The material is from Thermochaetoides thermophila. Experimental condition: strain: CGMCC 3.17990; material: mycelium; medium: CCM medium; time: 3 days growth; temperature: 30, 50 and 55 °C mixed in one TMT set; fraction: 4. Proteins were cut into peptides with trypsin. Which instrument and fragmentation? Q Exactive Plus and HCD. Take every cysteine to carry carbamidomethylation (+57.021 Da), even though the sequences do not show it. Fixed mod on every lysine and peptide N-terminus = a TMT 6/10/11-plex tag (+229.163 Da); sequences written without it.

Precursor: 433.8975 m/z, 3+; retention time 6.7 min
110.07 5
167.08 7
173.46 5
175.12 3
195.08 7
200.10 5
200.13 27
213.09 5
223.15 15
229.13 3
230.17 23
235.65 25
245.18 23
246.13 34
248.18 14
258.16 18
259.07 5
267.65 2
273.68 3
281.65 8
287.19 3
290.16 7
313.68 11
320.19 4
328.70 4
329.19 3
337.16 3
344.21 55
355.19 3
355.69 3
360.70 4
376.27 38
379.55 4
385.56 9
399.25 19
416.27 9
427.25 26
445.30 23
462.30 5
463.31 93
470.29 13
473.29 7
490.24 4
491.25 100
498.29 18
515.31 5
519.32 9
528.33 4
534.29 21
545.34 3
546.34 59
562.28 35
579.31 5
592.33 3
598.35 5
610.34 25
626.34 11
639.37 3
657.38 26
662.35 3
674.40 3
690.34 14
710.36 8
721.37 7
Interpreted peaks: 376.27 is y1+ +K, 463.31 is y2+ +S, 610.34 is y3+ +M(+15.99), 287.19 is b1+ +G, 344.21 is b2+ +G, 491.25 is b3+ +M(+15.99), 562.28 is b4+ +A, 690.34 is b5+ +Q, 445.30 is y2-H2O+, 223.15 is y2-H2O++, 546.34 is y3-CH4SO+, 592.33 is y3-H2O+, 674.40 is y4-CH4SO+, 721.37 is y4-NH3+, 360.70 is y4-H2O++, 427.25 is b3-CH4SO+, 498.29 is b4-CH4SO+, 626.34 is b5-CH4SO+, 534.29 is a4+, 662.35 is a5+, 200.10 is internal-AQ, 230.17 is intact tag
Best candidate: GGM(+15.99)AQM(+15.99)SK
Assignment confidence: very strong
Protein match: Glucanase (CTHT_0031000, G0S477); Organism: Chaetomium thermophilum